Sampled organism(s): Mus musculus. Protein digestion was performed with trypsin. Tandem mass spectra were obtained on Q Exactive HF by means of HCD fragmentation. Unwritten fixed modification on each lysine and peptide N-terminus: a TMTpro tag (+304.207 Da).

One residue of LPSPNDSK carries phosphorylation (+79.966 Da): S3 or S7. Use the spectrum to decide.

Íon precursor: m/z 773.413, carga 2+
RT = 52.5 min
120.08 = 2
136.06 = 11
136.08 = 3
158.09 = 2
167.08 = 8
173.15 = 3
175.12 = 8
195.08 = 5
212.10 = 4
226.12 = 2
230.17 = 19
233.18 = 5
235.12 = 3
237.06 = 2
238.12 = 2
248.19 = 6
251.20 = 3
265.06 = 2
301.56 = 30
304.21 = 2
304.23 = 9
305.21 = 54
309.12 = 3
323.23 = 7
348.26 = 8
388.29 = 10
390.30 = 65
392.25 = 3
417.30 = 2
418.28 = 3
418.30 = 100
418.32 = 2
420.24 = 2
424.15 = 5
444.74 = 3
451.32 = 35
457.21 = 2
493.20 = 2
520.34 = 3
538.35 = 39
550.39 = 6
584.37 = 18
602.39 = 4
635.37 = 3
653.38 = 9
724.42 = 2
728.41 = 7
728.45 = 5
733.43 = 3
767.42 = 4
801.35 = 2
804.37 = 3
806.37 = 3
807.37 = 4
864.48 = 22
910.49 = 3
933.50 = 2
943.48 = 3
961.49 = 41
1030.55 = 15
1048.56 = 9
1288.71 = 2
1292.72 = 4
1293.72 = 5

Modified at S3: LPS(ph)PNDSK. Evidence: y2 at 538.35, y3 at 653.38 and y5 at 864.48. Fits S3. Does not fit S7.

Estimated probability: 0.99
Fragment ions:
451.32	y1
538.35	y2
653.38	y3
767.42	y4
864.48	y5
418.30	b1
520.34	y2-H2O
635.37	y3-H2O
933.50	y6-H3PO4
1030.55	y7-H3PO4
584.37	b3-H3PO4
910.49	b6-H3PO4
390.30	a1
724.42	parent-H3PO4^2
212.10	internal PN
237.06	internal PS(ph)-CO
265.06	internal PS(ph)
305.21	cleaved tag